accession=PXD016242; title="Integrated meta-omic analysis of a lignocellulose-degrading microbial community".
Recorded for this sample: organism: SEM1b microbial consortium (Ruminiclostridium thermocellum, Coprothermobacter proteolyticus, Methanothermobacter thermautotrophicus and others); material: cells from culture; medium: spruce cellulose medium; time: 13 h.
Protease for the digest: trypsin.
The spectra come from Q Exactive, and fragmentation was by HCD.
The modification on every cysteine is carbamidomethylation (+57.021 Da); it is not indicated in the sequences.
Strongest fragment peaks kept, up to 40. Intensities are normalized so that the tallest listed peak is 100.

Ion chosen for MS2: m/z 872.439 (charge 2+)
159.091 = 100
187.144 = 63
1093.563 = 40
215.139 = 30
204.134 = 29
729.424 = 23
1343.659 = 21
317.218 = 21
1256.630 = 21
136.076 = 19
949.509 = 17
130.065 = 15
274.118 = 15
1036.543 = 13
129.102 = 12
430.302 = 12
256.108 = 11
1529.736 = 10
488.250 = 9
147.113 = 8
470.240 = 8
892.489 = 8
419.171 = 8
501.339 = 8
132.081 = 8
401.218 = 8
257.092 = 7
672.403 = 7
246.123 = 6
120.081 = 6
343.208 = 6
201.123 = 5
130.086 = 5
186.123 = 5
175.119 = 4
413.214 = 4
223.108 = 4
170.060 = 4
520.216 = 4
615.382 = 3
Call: TIWSYGSGYGGNALLGK
P(correct): 0.99
Formula: C80H118N20O24; Bonds covered: 15 of 16; Protein match: Phosphoenolpyruvate carboxykinase [GTP] (pckG, A3DJE3); Protein's organism: Acetivibrio thermocellus; Order not fixed by the main ion series: T1-I2
Interpreted peaks:
ion	m/z
y1-H2O	129.102
y1-NH3	130.086
Y immonium	136.076
y1	147.113
W immonium	159.091
y2-H2O	186.123
a2	187.144
y2	204.134
b2	215.139
internal WS-CO	246.123
internal WS-H2O	256.108
internal WS	274.118
y3	317.218
b3	401.218
y4	430.302
b4-H2O	470.240
b4	488.250
y5	501.339
y6	615.382
y7	672.403
y8	729.424
y9	892.489
y10	949.509
y11	1036.543
y12	1093.563
y13	1256.630
y14	1343.659
y15	1529.736